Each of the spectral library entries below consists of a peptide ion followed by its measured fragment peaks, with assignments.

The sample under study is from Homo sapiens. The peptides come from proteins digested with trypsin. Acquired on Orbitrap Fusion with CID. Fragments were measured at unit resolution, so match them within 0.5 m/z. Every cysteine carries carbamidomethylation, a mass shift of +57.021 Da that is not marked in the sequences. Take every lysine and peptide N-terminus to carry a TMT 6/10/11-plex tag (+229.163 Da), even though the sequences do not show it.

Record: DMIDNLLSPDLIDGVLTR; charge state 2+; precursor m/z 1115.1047
544.95 100 y5
550.80 25
588.90 25 b3
659.89 28 y6
703.85 82
704.93 37
817.92 26 b5
886.11 67 y8
920.23 26
930.95 36
943.46 36
952.07 29
1044.12 38 b7
1050.21 24
1051.52 39
1070.81 34
1074.07 38
1074.93 31
1084.99 41
1088.11 41
1095.19 29
1096.07 36
1096.56 36
1097.07 57
1098.22 32 y10
1098.84 26
1099.94 34
1106.16 26
1150.00 32
1155.36 53
1185.22 32 y11
1216.66 32
1235.56 30
1343.36 44 b10
1364.37 42
1394.24 39
1525.44 34 y14
1526.44 59
1684.54 47 b13
1685.42 36 b13 iso1
Estimated confidence: 98%